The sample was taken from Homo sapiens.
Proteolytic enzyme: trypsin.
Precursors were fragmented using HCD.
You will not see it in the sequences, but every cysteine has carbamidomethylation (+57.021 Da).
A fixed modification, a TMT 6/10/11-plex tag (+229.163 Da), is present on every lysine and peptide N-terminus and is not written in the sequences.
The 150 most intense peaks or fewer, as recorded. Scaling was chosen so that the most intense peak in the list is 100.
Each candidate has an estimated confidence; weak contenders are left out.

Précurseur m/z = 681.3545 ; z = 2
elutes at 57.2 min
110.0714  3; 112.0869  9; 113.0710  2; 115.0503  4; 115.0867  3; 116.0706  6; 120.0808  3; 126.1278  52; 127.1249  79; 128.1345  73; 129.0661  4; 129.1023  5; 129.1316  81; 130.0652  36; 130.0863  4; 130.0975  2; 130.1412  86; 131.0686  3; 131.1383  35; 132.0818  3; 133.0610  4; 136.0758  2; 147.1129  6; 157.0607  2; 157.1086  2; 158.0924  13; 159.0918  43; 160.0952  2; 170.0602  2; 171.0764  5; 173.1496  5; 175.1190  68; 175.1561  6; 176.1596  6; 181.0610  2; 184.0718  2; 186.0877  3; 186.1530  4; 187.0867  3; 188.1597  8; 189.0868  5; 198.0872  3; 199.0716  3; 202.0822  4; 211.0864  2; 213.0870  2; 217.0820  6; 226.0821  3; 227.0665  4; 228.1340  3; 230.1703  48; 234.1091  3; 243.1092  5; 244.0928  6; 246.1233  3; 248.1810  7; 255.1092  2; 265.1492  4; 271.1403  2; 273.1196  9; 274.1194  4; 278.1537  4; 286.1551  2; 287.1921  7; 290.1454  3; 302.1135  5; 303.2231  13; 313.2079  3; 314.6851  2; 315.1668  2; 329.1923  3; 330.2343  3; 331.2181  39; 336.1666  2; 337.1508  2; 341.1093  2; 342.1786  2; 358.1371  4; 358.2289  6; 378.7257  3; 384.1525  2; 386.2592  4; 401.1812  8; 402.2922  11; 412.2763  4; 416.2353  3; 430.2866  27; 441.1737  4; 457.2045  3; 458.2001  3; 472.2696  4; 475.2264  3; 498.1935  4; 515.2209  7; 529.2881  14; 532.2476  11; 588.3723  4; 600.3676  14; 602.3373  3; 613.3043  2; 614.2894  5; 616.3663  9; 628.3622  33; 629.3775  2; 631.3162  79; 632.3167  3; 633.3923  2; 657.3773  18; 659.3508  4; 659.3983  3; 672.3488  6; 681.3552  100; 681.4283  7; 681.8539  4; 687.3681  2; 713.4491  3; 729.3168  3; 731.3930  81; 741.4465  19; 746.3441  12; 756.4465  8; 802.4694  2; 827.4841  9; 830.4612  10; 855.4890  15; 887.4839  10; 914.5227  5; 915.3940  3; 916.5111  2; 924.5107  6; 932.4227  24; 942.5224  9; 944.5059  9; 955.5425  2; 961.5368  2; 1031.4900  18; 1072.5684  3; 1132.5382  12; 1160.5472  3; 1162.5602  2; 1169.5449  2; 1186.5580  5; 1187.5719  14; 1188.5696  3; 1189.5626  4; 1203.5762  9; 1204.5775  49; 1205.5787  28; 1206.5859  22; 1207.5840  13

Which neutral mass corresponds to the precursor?
1360.694 Da = 2 × (m/z − 1.00728).

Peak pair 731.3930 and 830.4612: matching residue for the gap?
Between the peaks lies a gap of 99.0682, matching valine (V), for which the residue mass is 99.0684.

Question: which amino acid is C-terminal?
Residue: arginine (R).

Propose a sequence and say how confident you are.
TVWDVGGQDR - 0.99

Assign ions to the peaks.
112.0869: R-NH3 immonium; 115.0503: internal GG; 126.1278: tag reporter; 127.1249: tag reporter; 128.1345: tag reporter; 129.1316: tag reporter; 130.1412: tag reporter; 131.1383: tag reporter; 157.1086: y1-H2O; 158.0924: y1-NH3; 159.0918: W immonium; 160.0952: W immonium 13C; 175.1190: y1; 186.0877: internal GQ; 230.1703: tag ion; 243.1092: internal GGQ; 244.0928: internal QD; 273.1196: y2-NH3; 274.1194: internal WD-CO; 286.1551: internal VW; 290.1454: y2; 302.1135: internal WD; 303.2231: a1; 331.2181: b1; 342.1786: internal VGGQ; 358.1371: internal GGQD; 401.1812: y3-NH3; 402.2922: a2; 412.2763: b2-H2O; 430.2866: b2; 458.2001: y4-NH3; 475.2264: y4; 515.2209: y5-NH3; 532.2476: y5; 588.3723: a3; 613.3043: y6-H2O; 614.2894: y6-NH3; 616.3663: b3; 631.3162: y6; 632.3167: y6 13C; 672.3488: precursor-H2O++; 681.3552: precursor++; 681.8539: precursor++ 13C; 729.3168: y7-NH3; 731.3930: b4; 746.3441: y7; 802.4694: a5; 830.4612: b5; 887.4839: b6; 915.3940: y8-NH3; 916.5111: a7; 932.4227: y8; 944.5059: b7; 1031.4900: y9; 1072.5684: b8

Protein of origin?
ADP-ribosylation factor 4 (ARF4, P18085), residues 64 to 73.

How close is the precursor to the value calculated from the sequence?
Compared with the calculated m/z (681.3542), the error amounts to +0.5 ppm.